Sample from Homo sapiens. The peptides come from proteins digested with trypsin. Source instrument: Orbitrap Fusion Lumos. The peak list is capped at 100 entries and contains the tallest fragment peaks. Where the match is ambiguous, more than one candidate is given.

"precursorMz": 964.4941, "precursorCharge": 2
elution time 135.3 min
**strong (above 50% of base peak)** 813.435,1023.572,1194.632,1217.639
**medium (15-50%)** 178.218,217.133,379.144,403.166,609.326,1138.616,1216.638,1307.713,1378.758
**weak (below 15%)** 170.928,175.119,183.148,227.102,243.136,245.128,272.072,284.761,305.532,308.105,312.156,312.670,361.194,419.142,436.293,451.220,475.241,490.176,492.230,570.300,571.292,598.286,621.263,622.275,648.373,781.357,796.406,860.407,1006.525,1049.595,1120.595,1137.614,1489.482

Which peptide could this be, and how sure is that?
LEC(cam)FALGNPIPQINWR
Certainty: secure

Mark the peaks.
175.12 = y1, 243.14 = b2, 308.11 = internal-C(cam)F, 361.19 = y2, 379.14 = internal-C(cam)FA, 403.17 = b3, 475.24 = y3, 492.23 = internal-C(cam)FAL, 571.29 = y4-NH3, 621.26 = b5, 796.41 = y6-NH3, 813.44 = y6, 1023.57 = y8, 1120.60 = y9-NH3, 1137.61 = y9, 1138.62 = y9 M+1, 1194.63 = y10, 1307.71 = y11, 1378.76 = y12

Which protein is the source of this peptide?
Contactin-3 (CNTN3, Q9P232), residues 247 to 262.

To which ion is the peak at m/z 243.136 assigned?
That peak, m/z 243.136, is b2: the first 2 residues (LE), charge 1+.